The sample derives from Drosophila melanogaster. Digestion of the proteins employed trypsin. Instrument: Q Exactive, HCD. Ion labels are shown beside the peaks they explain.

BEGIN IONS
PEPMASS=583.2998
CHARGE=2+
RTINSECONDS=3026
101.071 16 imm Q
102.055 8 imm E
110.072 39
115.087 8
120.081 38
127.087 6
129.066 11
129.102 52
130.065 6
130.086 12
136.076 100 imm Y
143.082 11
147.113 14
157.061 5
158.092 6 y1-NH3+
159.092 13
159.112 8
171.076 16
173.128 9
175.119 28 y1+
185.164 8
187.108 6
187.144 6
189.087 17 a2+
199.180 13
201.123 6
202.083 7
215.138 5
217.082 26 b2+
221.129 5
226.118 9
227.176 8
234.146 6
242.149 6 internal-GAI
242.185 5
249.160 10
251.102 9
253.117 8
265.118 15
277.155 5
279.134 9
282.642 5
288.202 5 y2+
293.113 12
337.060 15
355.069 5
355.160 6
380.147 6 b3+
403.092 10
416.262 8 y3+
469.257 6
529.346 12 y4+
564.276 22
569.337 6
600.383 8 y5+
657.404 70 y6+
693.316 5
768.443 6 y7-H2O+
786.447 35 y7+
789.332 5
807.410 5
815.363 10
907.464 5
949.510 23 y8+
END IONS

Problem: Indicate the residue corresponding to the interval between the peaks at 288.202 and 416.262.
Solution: The peaks are 128.060 apart, matching glutamine (Q) with residue mass 128.059.

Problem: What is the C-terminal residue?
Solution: R (arginine).

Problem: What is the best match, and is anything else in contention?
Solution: TDYEGAIQLR
Conf.: 90%

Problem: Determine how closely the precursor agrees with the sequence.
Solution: The error is +6.5 ppm, given a calculated m/z of 583.2960.

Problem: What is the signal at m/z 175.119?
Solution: For m/z 175.119, the assignment is y1+: the last residue (R), charge 1+.

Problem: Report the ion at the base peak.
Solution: mz=136.076; ion=imm Y; description=the immonium ion of tyrosine